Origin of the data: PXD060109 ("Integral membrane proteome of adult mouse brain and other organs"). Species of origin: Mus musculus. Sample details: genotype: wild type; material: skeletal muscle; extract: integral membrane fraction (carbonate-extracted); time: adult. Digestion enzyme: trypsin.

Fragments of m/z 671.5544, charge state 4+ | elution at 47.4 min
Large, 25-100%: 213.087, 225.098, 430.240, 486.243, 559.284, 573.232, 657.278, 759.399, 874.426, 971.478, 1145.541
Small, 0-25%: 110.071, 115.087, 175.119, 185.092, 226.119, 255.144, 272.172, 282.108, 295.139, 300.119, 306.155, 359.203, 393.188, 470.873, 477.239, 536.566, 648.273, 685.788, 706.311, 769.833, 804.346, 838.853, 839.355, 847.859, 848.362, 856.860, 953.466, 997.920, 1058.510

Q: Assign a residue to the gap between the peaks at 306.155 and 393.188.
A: The step is 87.033; serine (S) has residue mass 87.032 and matches it.

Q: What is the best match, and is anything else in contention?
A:
  APHSPESPGHSDNPQSSPDSLEASPR, probability 99%

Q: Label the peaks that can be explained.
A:
y9	971.478
y5	559.284
b13++	657.278
y4	430.240
y7	759.399
y9++	486.243
int. HS	225.098
y8	874.426
int. PD	213.087
y11	1145.541
int. SPD	300.119
y3	359.203
int. PQ	226.119
Imm-H	110.071
b15++	769.833
b16-H2O++	804.346
b4	393.188
b17-H2O++ 13C	848.362
y2	272.172
b14+++	470.873
b3	306.155
int. SPD-H2O	282.108
b17-H2O++	847.859
b13-H2O++	648.273
int. SP	185.092
y10	1058.510
y1	175.119
y2-NH3	255.144
y9-H2O++	477.239
b17++	856.860
y9-H2O	953.466
b7	706.311

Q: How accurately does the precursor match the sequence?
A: The computed m/z is 671.5549; the error is therefore -0.8 ppm.

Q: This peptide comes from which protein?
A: PGC-1 and ERR-induced regulator in muscle protein 1 (Perm1, Q149B8), residues 153 to 178.

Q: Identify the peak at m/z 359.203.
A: It is y3 at m/z 359.203: the last 3 residues (SPR), charge 1+.